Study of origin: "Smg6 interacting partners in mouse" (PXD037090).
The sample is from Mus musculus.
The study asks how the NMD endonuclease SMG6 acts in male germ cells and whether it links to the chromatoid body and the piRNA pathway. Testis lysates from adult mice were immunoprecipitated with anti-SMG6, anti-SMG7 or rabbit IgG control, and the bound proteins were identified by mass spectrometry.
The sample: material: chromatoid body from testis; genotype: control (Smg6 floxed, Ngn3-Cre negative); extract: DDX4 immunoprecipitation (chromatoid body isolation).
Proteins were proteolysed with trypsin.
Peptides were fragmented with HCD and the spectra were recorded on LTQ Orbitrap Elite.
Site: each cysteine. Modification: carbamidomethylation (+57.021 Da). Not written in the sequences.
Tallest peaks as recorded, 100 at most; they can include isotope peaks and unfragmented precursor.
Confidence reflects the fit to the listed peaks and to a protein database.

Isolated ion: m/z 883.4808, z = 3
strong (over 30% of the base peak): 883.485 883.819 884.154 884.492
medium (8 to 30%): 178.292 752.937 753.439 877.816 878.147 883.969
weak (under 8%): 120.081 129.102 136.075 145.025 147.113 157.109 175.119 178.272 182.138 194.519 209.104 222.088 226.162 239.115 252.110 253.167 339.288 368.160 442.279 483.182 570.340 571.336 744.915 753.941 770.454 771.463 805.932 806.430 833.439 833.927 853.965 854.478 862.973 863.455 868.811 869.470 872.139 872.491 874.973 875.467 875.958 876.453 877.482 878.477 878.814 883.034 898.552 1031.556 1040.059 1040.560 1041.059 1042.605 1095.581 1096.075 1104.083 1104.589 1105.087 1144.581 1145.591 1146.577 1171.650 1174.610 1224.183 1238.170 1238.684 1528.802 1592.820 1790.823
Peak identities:
imm F 120.081
imm Y 136.075
y1-18 157.109
y1 175.119
b4 442.279
b5 570.340
y13(2+) 752.937
y13(2+) M+1 753.439
y13(2+) M+2 753.941
y7 770.454
y7 M+1 771.463
y15(2+) 853.965
precursor-18(3+) 877.482
precursor-17(3+) 877.816
precursor-17(3+) M+1 878.147
precursor-17(3+) M+2 878.477
precursor-17(3+) M+3 878.814
precursor(3+) 883.485
precursor(3+) M+1 883.819
precursor(3+) M+2 884.154
precursor(3+) M+3 884.492
y8 898.552
y19-17(2+) 1031.556
y19(2+) 1040.059
y19(2+) M+1 1040.560
y19(2+) M+2 1041.059
y20-17(2+) 1095.581
y20-17(2+) M+1 1096.075
y20(2+) 1104.083
y20(2+) M+1 1104.589
y20(2+) M+2 1105.087
b11 1144.581
b11 M+1 1145.591
Peptide matches: {"ATLRQPGFASDYSISRKPNSALLR": 0.90}
PTMs: none
Calculated mass: 2647.4194 Da
Share of listed intensity explained: 82%
Bonds covered: 7 of 23
Precursor neutral mass: 2647.421 Da
Residues the ladder does not order: A1-R4, P6-A9, S10-D11, Y12-R16, P18-L23